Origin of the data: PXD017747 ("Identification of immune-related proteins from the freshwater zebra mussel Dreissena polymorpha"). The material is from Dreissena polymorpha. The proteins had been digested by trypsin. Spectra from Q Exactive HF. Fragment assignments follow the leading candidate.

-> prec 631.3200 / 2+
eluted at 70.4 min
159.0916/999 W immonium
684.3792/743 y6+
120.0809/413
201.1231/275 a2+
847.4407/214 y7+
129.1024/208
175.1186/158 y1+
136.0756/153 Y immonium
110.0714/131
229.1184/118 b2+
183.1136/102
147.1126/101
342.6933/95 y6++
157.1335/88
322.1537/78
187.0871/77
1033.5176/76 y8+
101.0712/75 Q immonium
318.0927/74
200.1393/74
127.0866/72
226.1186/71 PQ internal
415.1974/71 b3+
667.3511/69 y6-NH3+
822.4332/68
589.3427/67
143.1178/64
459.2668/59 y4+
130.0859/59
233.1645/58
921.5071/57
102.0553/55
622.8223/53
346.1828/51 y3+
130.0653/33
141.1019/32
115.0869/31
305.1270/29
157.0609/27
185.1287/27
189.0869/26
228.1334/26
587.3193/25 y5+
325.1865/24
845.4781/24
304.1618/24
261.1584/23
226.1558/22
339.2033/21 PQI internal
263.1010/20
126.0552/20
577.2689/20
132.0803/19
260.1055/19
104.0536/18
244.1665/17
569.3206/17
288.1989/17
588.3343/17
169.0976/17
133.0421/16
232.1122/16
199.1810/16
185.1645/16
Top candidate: DLWYPQIGNR [0.99]
Bonds covered: 7 of 9; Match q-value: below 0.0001; From protein: Cytochrome c oxidase subunit 4 (DPMN_175870, A0A9D4E7E2); Species: Dreissena polymorpha; Residues whose order the peaks leave open: D1-L2, G8-N9